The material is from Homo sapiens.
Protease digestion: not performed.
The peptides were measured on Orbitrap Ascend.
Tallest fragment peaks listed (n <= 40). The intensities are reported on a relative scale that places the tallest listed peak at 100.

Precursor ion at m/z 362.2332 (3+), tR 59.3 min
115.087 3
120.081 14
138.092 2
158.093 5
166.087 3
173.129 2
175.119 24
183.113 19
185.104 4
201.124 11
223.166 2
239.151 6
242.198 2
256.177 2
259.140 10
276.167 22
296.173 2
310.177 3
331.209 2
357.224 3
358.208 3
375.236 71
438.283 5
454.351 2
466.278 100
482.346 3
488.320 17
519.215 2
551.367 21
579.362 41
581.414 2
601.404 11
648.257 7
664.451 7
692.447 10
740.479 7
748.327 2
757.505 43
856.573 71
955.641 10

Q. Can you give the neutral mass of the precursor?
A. (m/z − 1.00728) × 3 = 1083.678 Da.

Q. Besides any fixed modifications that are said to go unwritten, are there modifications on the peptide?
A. Modifications to report: none.

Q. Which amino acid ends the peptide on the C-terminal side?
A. Arginine, symbol R.

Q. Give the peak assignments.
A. y1 +R at 175.119, y2 +T at 276.167, y3 +V at 375.236, y4 +L at 488.320, y5 +L at 601.404, y6 +R at 757.505, y7 +V at 856.573, y8 +V at 955.641, y1-NH3 at 158.093, y2-NH3 at 259.140, y3-H2O at 357.224, y3-NH3 at 358.208, y6-NH3 at 740.479, b3-H2O at 310.177, b4-H2O at 466.278, b5-H2O at 579.362, b6-H2O at 692.447, a2 at 201.124, internal VR at 256.177, internal VRLL at 482.346

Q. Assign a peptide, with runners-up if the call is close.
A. EVVRLLVTR
P(correct): 0.99
Also possible: none close

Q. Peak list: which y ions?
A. y1, y2, y3, y4, y5, y6, y7 and y8.

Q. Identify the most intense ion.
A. Peak at m/z 466.278, assigned b4-H2O: the first 4 residues (EVVR), charge 1+ after loss of water.

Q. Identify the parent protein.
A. Tax1-binding protein 3 (TAX1BP3, O14907), residues 103 to 111.